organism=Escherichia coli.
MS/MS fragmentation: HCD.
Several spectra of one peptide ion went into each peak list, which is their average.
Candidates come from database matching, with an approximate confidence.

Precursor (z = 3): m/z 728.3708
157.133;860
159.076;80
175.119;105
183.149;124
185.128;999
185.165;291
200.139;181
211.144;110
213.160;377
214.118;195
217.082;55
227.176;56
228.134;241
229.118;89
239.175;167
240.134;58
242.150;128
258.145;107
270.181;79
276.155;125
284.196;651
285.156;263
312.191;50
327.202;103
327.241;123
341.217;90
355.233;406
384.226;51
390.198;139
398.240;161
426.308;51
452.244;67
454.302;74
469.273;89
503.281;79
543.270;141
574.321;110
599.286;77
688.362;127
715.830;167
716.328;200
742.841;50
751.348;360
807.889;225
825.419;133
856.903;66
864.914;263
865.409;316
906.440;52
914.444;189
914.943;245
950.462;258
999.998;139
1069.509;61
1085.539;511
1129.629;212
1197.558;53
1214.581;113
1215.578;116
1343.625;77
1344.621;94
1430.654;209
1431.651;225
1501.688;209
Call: ALVAVN[Deamidated]LASEEPYHNALNEK, secure
Chemical formula: C96H151N25O33
Theoretical neutral mass: 2182.0906 Da
Explained intensity: 78%
Protein: Universal stress protein E (uspE, P0AAC0)
Labelled peaks:
157.133;860 a2
159.076;80 AS internal
175.119;105 unknown
183.149;124 unknown
185.128;999 b2
185.165;291 LV-28 internal
200.139;181 LN-28 internal
211.144;110 unknown
213.160;377 LV internal
214.118;195 unknown
217.082;55 SE internal
227.176;56 unknown
228.134;241 LN internal
229.118;89 N[Deamidated]L internal
239.175;167 unknown
240.134;58 unknown
242.150;128 unknown
258.145;107 y2-18
270.181;79 VAV internal
276.155;125 y2
284.196;651 b3
285.156;263 unknown
312.191;50 unknown
327.202;103 unknown
327.241;123 a4
341.217;90 unknown
355.233;406 b4
384.226;51 unknown
390.198;139 y3
398.240;161 unknown
426.308;51 a5
452.244;67 unknown
454.302;74 b5
469.273;89 unknown
503.281;79 y4
543.270;141 y9(2+)
574.321;110 y5
599.286;77 y10-17(2+)
688.362;127 y6
715.830;167 y12(2+)
716.328;200 y12(2+)+i
742.841;50 y13-17(2+)
751.348;360 y13(2+)
807.889;225 y14(2+)
825.419;133 y7
856.903;66 unknown
864.914;263 unknown
865.409;316 y15(2+)
906.440;52 unknown
914.444;189 unknown
914.943;245 y16(2+)
950.462;258 y17(2+)
999.998;139 y18(2+)
1069.509;61 unknown
1085.539;511 y9
1129.629;212 unknown
1197.558;53 y10-17
1214.581;113 y10
1215.578;116 y10+i
1343.625;77 y11
1344.621;94 y11+i
1430.654;209 y12
1431.651;225 y12+i
1501.688;209 y13